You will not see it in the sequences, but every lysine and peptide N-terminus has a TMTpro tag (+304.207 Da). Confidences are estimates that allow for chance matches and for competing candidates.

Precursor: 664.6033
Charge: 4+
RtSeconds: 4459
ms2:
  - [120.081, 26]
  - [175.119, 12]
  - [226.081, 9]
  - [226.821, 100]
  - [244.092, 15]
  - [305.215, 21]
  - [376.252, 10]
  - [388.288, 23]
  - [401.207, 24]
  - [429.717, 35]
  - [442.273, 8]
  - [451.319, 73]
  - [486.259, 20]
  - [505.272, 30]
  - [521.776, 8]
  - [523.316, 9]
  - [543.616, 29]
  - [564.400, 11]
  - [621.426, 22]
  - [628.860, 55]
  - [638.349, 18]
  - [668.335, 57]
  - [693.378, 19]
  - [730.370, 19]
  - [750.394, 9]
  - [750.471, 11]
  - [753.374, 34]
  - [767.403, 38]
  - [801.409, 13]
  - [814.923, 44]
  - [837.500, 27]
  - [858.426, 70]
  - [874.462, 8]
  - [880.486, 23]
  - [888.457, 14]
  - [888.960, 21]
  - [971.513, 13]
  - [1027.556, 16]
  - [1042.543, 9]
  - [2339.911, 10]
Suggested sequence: AFDDAKENEFLVYTQTR
Probability: 0.99
Modified residues: only the fixed ones
Chemical formula: C107[13C]14H185N25[15N]4O37
Precursor mass error: +0.1 ppm
Bonds covered: 12 of 16
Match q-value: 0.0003
Source protein: Uncharacterized protein (Bd1601, Q6MMM5)
Taxon: Bdellovibrio bacteriovorus
Fragment annotation:
m/z 175.119: y1
m/z 505.272: y4
m/z 668.335: y5
m/z 767.403: y6
m/z 880.486: y7
m/z 1027.556: y8
m/z 376.252: b1
m/z 523.316: b2
m/z 638.349: b3
m/z 753.374: b4
m/z 628.860: b6^2+
m/z 693.378: b7^2+
m/z 814.923: b9^2+
m/z 888.457: b10^2+
m/z 226.081: int(EN-H2O)
m/z 244.092: int(EN)
m/z 120.081: imm. F
m/z 305.215: tag ion
m/z 888.960: b10^2+ iso1

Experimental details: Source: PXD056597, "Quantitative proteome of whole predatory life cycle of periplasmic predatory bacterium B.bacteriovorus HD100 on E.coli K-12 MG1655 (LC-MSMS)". The sample was sourced from Bdellovibrio bacteriovorus HD100. Recorded for this sample: strain: HD100 and K-12 MG1655; material: cell pellet; genotype: wild type; medium: Ca/HEPES buffer. Peptides were generated by digestion with trypsin. Instrument = Orbitrap Fusion Lumos.